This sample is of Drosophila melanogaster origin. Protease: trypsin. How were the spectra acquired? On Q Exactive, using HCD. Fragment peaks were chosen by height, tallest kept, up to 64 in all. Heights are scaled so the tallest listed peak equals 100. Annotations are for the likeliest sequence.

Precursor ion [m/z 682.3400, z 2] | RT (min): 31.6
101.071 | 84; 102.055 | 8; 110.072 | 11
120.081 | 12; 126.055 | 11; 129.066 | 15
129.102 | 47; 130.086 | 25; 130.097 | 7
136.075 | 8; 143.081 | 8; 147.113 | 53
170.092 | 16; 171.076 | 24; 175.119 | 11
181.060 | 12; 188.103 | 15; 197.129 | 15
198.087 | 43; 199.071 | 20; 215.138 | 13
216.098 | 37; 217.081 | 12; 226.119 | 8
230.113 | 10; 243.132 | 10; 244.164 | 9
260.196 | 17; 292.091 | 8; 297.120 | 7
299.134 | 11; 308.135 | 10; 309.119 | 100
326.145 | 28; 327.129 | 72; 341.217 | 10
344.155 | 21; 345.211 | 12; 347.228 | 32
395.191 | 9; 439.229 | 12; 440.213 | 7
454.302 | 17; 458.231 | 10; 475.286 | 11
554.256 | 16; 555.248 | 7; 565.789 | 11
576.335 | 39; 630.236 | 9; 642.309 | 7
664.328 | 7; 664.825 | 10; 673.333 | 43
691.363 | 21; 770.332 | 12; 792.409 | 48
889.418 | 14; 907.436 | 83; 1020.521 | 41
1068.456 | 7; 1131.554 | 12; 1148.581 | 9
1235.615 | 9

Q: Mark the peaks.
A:
101.07	a1
129.10	y1-H2O
130.09	y1-NH3
147.11	y1
188.10	a2
198.09	b2-H2O
199.07	b2-NH3
216.10	b2
217.08	internal-DT
230.11	internal-TQ
260.20	y2
326.15	b3-H2O
327.13	b3-NH3
344.16	b3
347.23	y3
439.23	b4-H2O
440.21	b4-NH3
475.29	y4
554.26	b5-H2O
565.79	y10-H2O++
576.34	y5
673.33	precursor-H2O++
691.36	y6
770.33	b7-H2O
792.41	y7
889.42	y8-H2O
907.44	y8
1020.52	y9
1131.55	y10-NH3
1148.58	y10
1235.62	y11

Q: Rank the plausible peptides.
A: QSQLDTDTQSIK
Confidence: very strong

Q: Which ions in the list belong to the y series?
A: y1, y2, y3, y4, y5, y6, y7, y8, y9, y10 and y11.

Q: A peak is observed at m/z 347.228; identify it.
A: The signal at m/z 347.228 corresponds to y3, namely the last 3 residues (SIK), charge 1+.

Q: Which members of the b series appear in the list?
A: b2 and b3.